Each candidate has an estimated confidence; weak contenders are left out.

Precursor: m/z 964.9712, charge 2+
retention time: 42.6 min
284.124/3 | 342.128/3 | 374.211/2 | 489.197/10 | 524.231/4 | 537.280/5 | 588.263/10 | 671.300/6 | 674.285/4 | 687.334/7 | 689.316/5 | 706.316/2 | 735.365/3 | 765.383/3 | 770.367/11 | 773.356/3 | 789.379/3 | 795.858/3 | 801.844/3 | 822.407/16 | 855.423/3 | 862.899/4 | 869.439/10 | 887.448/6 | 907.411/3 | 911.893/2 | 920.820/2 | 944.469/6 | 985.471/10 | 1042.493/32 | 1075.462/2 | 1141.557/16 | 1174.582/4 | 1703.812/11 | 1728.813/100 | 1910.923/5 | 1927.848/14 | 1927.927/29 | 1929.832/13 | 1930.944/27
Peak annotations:
- 374.211: y3
- 537.280: y4
- 765.383: y6
- 822.407: y7
- 985.471: y8
- 1042.493: y9
- 1141.557: y10
- 1728.813: y15
- 689.316: b6
- 887.448: b8
- 944.469: b9
- 524.231: b5-H2O
- 671.300: b6-H2O
- 770.367: b7-H2O
- 869.439: b8-H2O
- 342.128: internal-PDE
- 489.197: internal-PDEF
- 588.263: internal-PDEFV
- 687.334: internal-PDEFVV
Proposed peptide: SIPDEFVVGYGIDYAQR
Match confidence: near certain
Modified residues: none | Monoisotopic mass: 1927.9316 Da | Cleavages seen: 9 of 16 | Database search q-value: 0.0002 | Protein match: Hypoxanthine phosphoribosyltransferase (hpt, P0A9M2) | Protein positions: 147-163 | Protein's organism: Escherichia coli | Specificity: one end was not made by the enzyme | Order not fixed by the main ion series: S1-I2, P3-F6, I12-D13, A15-R17

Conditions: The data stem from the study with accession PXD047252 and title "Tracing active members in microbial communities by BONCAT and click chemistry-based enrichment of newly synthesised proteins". Species listed for the study: Saccharomyces cerevisiae and Escherichia coli str. K-12 substr. W3110. Conditions of this sample: extract: newly synthesised protein eluate (amino acid-blocked streptavidin beads). Proteolysis: trypsin. The instrument was Bruker Daltonics timsTOF series.